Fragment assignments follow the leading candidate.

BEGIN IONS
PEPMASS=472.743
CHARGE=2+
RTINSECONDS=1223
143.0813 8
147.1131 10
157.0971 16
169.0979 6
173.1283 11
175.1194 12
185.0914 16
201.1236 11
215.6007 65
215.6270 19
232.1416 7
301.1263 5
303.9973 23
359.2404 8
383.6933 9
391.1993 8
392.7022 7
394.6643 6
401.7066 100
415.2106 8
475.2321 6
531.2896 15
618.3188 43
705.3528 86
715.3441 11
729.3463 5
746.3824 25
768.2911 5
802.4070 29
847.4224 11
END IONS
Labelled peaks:
* 175.1194 = y1 +R
* 359.2404 = y3 +LA
* 531.2896 = y5 +GD
* 618.3188 = y6 +S
* 705.3528 = y7 +S
* 802.4070 = y8 +P
* 401.7066 = y8²⁺
* 143.0813 = b2 +AA
* 392.7022 = y8-H2O²⁺
* 157.0971 = PS-CO internal
* 169.0979 = AP internal
* 185.0914 = PS internal
Peptide call: AAPSSGDLAR (prob. 99%)
Theoretical neutral mass: 943.4723 Da | Bonds covered: 6 of 9 | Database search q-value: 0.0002 | Protein's organism: Bos taurus

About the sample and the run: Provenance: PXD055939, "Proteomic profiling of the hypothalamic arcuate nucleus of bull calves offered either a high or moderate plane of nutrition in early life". Taxonomy: Bos taurus. The study asks how a high versus moderate plane of nutrition from 2 to 12 weeks of age affects the proteome of the hypothalamic arcuate nucleus in dairy bull calves, in the context of earlier reproductive development. Arcuate nucleus tissue was collected at 12 weeks of age from calves in both diet groups and analysed by label-free proteomics, alongside miRNA and mRNA sequencing. Experimental condition: material: hypothalamic arcuate nucleus. The sample was digested using trypsin. Spectra were acquired by HCD fragmentation; the instrument was Q Exactive HF.